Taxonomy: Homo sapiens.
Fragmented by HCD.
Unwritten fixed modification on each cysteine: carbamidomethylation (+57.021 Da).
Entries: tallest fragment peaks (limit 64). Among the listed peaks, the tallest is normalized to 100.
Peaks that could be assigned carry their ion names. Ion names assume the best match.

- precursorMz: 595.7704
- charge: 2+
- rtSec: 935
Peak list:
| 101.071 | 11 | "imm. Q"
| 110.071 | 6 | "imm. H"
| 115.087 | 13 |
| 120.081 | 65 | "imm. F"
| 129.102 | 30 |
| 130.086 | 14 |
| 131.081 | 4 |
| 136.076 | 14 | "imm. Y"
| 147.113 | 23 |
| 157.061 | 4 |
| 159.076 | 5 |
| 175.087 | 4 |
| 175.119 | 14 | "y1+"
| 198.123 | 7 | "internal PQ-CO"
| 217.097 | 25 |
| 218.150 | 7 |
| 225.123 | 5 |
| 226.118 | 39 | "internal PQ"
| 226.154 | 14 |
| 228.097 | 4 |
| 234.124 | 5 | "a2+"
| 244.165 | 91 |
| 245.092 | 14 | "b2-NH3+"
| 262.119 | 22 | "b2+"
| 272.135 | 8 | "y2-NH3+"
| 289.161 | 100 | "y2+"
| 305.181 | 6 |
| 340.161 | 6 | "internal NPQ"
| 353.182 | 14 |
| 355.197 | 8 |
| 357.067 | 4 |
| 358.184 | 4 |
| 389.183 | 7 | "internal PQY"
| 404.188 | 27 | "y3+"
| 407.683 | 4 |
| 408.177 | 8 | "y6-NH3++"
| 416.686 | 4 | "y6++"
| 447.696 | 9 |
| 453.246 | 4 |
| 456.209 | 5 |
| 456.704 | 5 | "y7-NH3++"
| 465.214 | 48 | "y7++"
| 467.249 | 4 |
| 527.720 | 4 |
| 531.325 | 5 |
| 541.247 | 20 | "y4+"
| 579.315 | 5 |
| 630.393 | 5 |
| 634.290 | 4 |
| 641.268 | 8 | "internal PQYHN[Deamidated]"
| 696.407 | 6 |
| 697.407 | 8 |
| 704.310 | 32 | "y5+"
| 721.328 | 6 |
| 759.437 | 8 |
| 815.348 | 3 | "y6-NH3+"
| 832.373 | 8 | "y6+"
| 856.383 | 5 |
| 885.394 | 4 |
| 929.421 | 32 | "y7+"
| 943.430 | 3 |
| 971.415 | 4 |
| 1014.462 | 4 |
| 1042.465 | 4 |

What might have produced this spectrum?
- FNPQYHN[Deamidated]NR [confident, 99%]